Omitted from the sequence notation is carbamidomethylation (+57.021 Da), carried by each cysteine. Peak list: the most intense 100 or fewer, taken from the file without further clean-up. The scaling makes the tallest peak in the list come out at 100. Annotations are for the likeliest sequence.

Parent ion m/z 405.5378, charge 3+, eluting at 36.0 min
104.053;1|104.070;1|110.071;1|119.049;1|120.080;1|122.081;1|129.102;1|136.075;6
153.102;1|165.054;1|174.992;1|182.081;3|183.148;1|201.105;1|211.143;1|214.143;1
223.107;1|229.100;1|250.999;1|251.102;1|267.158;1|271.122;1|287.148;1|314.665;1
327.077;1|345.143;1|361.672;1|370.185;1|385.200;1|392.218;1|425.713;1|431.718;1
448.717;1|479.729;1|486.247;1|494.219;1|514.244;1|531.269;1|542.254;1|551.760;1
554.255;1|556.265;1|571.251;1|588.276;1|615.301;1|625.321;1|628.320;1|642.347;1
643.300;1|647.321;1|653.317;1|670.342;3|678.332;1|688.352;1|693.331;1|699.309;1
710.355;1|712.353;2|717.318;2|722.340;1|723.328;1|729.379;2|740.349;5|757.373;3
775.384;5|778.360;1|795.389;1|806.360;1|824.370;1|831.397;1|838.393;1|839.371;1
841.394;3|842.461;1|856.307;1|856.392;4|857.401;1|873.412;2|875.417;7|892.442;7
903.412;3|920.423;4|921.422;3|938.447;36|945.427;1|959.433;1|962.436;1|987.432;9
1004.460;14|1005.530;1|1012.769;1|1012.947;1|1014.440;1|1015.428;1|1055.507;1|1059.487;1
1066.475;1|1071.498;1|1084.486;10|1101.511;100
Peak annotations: 182.081 (y1); 345.143 (y2); 588.276 (y4); 717.318 (y5); 873.412 (y6); 1004.460 (y7); 1101.511 (y8); 211.143 (b2); 392.218 (b6²⁺); 571.251 (y4-NH3); 699.309 (y5-H2O); 856.392 (y6-NH3); 987.432 (y7-NH3); 494.219 (y7-NH3²⁺); 1084.486 (y8-NH3); 542.254 (y8-H2O²⁺); 183.148 (a2); 201.105 (int. PM-CO); 223.107 (int. SY-CO); 229.100 (int. PM); 251.102 (int. SY); 385.200 (int. PMR); 514.244 (int. PMRE); 670.342 (int. PMRER); 757.373 (int. PMRERS); 104.053 (Imm-M); 136.075 (Imm-Y); 857.401 (y6-NH3 M+1)
Likeliest peptide: LPMRERSYY (99%)
Modified residues: none | Elemental formula: C54H83N15O15S | Calculated mass: 1213.5914 Da | Intensity explained: 61% | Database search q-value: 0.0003 | Protein: Signal recognition particle subunit SRP72 (SRP72, O76094) | Location: 578-586 | Observed mass: 1213.592 Da | Order taken from the database: none

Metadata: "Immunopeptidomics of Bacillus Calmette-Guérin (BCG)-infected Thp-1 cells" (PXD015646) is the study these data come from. Enzyme: none (no digestion step). MS instrument: Orbitrap Fusion Lumos.